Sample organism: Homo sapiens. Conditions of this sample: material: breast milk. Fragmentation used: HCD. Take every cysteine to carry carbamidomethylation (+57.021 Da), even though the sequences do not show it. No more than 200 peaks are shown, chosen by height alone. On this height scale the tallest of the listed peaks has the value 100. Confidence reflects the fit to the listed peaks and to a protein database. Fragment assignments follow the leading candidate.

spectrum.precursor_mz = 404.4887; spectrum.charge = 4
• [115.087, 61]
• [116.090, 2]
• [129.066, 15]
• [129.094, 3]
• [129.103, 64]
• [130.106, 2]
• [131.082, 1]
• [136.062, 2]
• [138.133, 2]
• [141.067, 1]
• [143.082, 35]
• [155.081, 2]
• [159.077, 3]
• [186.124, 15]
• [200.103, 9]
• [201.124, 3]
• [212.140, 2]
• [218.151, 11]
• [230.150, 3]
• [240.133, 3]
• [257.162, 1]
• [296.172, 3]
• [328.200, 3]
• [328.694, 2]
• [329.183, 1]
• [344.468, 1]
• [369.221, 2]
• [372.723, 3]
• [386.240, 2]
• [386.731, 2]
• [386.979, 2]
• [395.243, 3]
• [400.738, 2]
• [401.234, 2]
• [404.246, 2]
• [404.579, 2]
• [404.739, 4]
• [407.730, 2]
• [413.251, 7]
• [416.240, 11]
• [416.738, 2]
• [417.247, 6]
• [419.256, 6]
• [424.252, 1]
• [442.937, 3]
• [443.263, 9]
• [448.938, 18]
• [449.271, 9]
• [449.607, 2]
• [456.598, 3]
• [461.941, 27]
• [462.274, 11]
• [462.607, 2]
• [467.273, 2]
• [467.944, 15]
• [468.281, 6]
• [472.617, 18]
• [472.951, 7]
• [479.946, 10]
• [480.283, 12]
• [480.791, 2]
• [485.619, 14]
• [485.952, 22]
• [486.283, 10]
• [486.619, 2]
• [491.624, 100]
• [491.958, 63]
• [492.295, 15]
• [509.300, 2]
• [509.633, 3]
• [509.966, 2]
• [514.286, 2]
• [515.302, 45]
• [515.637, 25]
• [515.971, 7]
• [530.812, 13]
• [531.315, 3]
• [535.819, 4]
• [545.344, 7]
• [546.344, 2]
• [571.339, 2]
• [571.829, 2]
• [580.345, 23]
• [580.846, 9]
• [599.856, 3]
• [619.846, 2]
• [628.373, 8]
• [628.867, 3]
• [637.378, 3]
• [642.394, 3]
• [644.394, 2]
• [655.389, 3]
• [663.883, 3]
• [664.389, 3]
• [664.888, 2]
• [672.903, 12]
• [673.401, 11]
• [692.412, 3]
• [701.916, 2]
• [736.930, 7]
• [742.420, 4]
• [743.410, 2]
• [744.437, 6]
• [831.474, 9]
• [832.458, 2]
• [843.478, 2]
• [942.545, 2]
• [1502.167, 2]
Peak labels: 218.151 y2 +KA; 545.344 y5 +KAQ; 744.437 y7 +AQ; 372.723 y7 2+; 831.474 y8 +S; 416.240 y8 2+; 480.283 y9 2+ +K; 530.812 y10 2+ +T; 580.345 y11 2+ +V; 644.394 y12 2+ +K; 672.903 y13 2+ +G; 448.938 y13 3+; 472.617 y14 3+ +A; 736.930 y15 2+ +G; 491.624 y15 3+; 515.302 y16 3+ +A; 386.731 y16 4+; 143.082 b2 +AA; 200.103 b3 +G; 328.694 b8 2+; 942.545 b11 +KSA; 599.856 b13 2+ +QK; 509.300 b16 3+ +AQK; 201.124 y2-NH3; 328.200 y3-H2O; 329.183 y3-NH3; 407.730 y8-NH3 2+; 571.339 y11-H2O 2+; 571.829 y11-NH3 2+; 115.087 a2; 129.066 int. AG; 131.082 int. SA-CO; 141.067 int. SA-H2O; 159.077 int. SA; 186.124 int. GK; 212.140 int. TK-H2O; 230.150 int. TK; 257.162 int. QK; 386.240 int. GKVT; 116.090 a2 isotope; 386.979 y16 4+ isotope; 416.738 y8 2+ isotope; 449.271 y13 3+ isotope; 449.607 y13 3+ 2nd isotope; 472.951 y14 3+ isotope; 491.958 y15 3+ isotope; 492.295 y15 3+ 2nd isotope; 509.633 b16 3+ isotope; 509.966 b16 3+ 2nd isotope; 515.637 y16 3+ isotope; 515.971 y16 3+ 2nd isotope; 531.315 y10 2+ isotope; 546.344 y5 isotope; 580.846 y11 2+ isotope; 673.401 y13 2+ isotope
ID: AAGAGKVTKSAQKAQKA [firm]
Modified residues: none; Explained intensity: 67%; Neutral mass: 1613.926 Da